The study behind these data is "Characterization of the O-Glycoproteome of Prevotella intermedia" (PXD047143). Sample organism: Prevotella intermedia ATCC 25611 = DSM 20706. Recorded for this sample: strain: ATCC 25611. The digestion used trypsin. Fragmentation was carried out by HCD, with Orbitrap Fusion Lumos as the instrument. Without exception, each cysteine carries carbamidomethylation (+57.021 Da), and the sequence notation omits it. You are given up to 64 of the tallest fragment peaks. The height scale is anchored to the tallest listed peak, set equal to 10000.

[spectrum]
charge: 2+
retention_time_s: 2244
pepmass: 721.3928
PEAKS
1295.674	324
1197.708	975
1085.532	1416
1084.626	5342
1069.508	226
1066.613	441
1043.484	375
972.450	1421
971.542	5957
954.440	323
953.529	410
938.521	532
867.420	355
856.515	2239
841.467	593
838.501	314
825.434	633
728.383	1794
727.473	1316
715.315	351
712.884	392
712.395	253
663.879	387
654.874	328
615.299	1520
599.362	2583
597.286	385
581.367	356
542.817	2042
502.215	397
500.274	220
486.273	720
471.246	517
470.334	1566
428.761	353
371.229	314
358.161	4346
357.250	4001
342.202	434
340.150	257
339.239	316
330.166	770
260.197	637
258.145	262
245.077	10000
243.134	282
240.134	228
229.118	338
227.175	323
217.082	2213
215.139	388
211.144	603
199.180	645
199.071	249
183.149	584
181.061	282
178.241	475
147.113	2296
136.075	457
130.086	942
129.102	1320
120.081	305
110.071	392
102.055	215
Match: DEILDEKELPIK 99%
PTMs: none
Molecular formula: C64H108N14O23
Theoretical neutral mass: 1440.7712 Da
Mass error: -0.1 ppm
Intensity explained: 88%
Bonds covered: 10 of 11
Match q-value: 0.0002
Observed mass: 1440.771 Da
Order not shown by the fragments: K7-E8
Labelled peaks: imm. E (102.055), y1-H2O (129.102), y1-NH3 (130.086), y1 (147.113), int. LP-CO (183.149), int. IL-CO (199.180), int. LP (211.144), int. EI-CO (215.139), a2 (217.082), int. IL (227.175), int. LD (229.118), int. EK-H2O (240.134), int. EI (243.134), b2 (245.077), int. EK (258.145), y2 (260.197), a3 (330.166), y3-H2O (339.239), b3-H2O (340.150), int. ILD (342.202), y3 (357.250), b3 (358.161), int. KEL (371.229), y7^2+ (428.761), y4 (470.334), b4 (471.246), y8^2+ (486.273), int. EKEL (500.274), int. DEKE (502.215), y9^2+ (542.817), y5-H2O (581.367), y10^2+ (599.362), y11-H2O^2+ (654.874), y11^2+ (663.879), precursor-H2O^2+ (712.395), precursor-NH3^2+ (712.884), b6 (715.315), y6 (727.473), y7-H2O (838.501), y7 (856.515), y8-H2O (953.529), b8-H2O (954.440), y8 (971.542), b8 (972.450), y9-H2O (1066.613), y9 (1084.626), b9 (1085.532), y10 (1197.708), b11 (1295.674)